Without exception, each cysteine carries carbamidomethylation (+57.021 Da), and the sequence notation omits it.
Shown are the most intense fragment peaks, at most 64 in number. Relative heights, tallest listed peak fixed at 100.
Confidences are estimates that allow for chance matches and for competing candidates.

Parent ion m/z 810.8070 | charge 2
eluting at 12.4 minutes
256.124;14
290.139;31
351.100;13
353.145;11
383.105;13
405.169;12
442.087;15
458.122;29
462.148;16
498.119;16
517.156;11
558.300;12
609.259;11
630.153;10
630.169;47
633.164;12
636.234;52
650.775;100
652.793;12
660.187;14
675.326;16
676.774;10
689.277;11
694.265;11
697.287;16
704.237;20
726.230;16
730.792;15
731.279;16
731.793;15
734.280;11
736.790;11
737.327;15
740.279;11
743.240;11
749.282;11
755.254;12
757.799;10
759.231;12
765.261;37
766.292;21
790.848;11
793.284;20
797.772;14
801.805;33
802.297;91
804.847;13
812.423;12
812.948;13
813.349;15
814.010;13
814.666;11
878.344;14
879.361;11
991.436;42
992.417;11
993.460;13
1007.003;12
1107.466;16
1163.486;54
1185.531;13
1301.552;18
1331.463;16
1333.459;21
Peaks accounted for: [(290.139, "y2"), (405.169, "y3"), (636.234, "y5"), (991.436, "y8"), (1163.486, "y10"), (650.775, "y11++"), (730.792, "y12++"), (458.122, "b3"), (630.169, "b5"), (1331.463, "b11"), (801.805, "p-H2O++"), (802.297, "p-NH3++")]
Interpretation: CCHGDLLECADDR (confident)
Theoretical neutral mass: 1619.6127 Da | Bonds covered: 7 of 12 | Neutral mass: 1619.599 Da | Order not shown by the fragments: G4-D5, L6-E8, C9-A10, D12-R13

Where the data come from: Sample conditions: organism: Macaca fascicularis; material: sperm. Cleavage enzyme: trypsin. Mass spectrometer: timsTOF Pro.